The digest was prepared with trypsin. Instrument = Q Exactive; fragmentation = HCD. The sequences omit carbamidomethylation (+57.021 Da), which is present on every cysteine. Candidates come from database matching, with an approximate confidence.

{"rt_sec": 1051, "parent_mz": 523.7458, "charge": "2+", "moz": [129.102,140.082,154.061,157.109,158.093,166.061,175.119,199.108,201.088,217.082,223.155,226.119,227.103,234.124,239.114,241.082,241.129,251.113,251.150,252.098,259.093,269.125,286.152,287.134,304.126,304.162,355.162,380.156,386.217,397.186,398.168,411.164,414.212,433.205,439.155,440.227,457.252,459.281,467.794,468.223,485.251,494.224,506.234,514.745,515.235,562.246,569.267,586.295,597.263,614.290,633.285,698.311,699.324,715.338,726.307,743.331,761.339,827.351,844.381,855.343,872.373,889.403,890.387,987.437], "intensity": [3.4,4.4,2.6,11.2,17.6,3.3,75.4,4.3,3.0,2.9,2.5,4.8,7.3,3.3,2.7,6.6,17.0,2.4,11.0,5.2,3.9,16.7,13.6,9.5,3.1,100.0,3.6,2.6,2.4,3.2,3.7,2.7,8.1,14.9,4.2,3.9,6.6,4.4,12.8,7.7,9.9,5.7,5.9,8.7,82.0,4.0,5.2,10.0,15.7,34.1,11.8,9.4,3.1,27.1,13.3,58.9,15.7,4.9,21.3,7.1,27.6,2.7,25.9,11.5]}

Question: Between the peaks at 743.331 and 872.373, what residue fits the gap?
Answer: That is a gap of 129.042, so it matches glutamate (E) (residue mass 129.043).

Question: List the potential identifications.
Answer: REQAEEER - high, 99%

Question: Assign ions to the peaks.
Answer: 157.109 is y1-H2O; 158.093 is y1-NH3; 175.119 is y1; 201.088 is int. AE; 234.124 is b4-H2O++; 241.082 is int. EE-H2O; 259.093 is int. EE; 269.125 is b2-NH3; 286.152 is b2; 287.134 is y2-NH3; 304.162 is y2; 386.217 is a3; 397.186 is b3-NH3; 414.212 is b3; 433.205 is y3; 457.252 is a4; 468.223 is b4-NH3; 485.251 is b4; 514.745 is precursor-H2O++; 515.235 is precursor-NH3++; 562.246 is y4; 586.295 is a5; 597.263 is b5-NH3; 614.290 is b5; 633.285 is y5; 715.338 is a6; 726.307 is b6-NH3; 743.331 is b6; 761.339 is y6; 844.381 is a7; 855.343 is b7-NH3; 872.373 is b7; 890.387 is y7

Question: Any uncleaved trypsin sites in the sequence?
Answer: After R1; 1 in total.